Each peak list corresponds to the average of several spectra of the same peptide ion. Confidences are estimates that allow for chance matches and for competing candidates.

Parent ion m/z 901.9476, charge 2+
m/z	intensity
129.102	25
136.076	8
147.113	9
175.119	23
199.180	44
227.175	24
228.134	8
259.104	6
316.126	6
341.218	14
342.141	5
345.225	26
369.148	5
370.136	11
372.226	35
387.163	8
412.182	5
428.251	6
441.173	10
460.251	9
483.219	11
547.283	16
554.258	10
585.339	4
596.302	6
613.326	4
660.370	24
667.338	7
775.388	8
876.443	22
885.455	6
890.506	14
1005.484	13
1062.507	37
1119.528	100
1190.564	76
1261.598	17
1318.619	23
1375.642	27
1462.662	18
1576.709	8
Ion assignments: y1 175.119, y3 345.225, y4 460.251, y5 547.283, y6 660.370, y7 775.388, y8 876.443, y9 1005.484, y10 1062.507, y11 1119.528, y12 1190.564, y13 1261.598, y14 1318.619, y15 1375.642, y17 1576.709, b2 227.175, b3 341.218, b4 428.251, b7 613.326, b7-NH3 596.302, b8-NH3 667.338, a2 199.180, a7 585.339, int IN 228.134, int NSG 259.104, int NSGG 316.126
First choice: LINSGGAAGGETDLSDAVR
Confidence in the match: 0.99
Close rivals: none found
Mods: none
Explained intensity: 76%
Bond coverage: 16 of 18
From protein: Fructose-bisphosphate aldolase class 1 (fbaB, P0A991)
Residues: 286-304
Species: Escherichia coli
Order not shown by the fragments: A17-V18

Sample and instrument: Taxonomy: Escherichia coli. Which fragmentation method? HCD.